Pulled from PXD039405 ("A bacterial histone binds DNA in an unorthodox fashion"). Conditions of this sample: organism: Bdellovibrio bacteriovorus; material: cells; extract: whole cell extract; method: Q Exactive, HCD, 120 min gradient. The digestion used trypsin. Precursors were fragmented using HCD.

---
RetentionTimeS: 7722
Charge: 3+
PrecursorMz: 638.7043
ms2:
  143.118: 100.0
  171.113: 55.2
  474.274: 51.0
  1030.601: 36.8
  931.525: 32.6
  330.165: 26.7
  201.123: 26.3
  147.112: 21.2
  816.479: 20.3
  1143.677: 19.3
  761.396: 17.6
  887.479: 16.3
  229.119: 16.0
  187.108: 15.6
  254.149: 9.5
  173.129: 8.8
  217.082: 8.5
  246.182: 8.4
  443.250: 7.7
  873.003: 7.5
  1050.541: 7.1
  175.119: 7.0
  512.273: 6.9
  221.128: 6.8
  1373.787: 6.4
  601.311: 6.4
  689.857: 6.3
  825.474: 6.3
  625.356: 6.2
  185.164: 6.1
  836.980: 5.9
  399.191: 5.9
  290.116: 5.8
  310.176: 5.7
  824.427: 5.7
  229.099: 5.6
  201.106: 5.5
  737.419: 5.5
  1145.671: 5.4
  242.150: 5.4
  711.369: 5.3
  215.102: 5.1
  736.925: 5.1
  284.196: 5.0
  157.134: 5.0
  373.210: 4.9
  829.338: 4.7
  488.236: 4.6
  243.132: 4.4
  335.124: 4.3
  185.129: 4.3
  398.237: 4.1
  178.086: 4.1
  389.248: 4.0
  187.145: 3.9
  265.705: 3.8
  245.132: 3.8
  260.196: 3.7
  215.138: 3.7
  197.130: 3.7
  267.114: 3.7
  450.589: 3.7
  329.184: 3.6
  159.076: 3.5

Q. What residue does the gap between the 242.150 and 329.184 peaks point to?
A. The residue matching the gap of 87.034 is serine (S), residue mass 87.032.

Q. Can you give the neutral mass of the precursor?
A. 1913.091 Da, which is the difference m/z − 1.00728 multiplied by 3.

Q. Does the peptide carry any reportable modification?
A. No, none to report.

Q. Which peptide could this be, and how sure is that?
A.
1) AVASLTDLLVDTKLPMVK (0.99)

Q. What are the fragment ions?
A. 147.112 (y1) | 246.182 (y2) | 474.274 (y4) | 931.525 (y8) | 1030.601 (y9) | 1143.677 (y10) | 736.925 (y13++) | 836.980 (y15++) | 171.113 (b2) | 242.150 (b3) | 329.184 (b4) | 143.118 (a2) | 159.076 (int(AS)) | 173.129 (int(SL-CO)) | 187.108 (int(VD-CO)) | 187.145 (int(LT-CO)) | 197.130 (int(LT-H2O)) | 201.106 (int(PM-CO)) | 201.123 (int(SL)) | 215.102 (int(VD)) | 215.138 (int(LT)) | 217.082 (int(TD)) | 229.099 (int(PM)) | 229.119 (int(DL)) | 330.165 (int(LTD)) | 373.210 (int(ASLT)) | 443.250 (int(LTDL))

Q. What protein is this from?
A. Component of the Tol biopolymer transport system (Bd2053, Q6MLF8, Bdellovibrio bacteriovorus), residues 853 to 870.

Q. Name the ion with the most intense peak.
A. For m/z 143.118, the assignment is a2: the first 2 residues (AV), charge 1+, minus CO.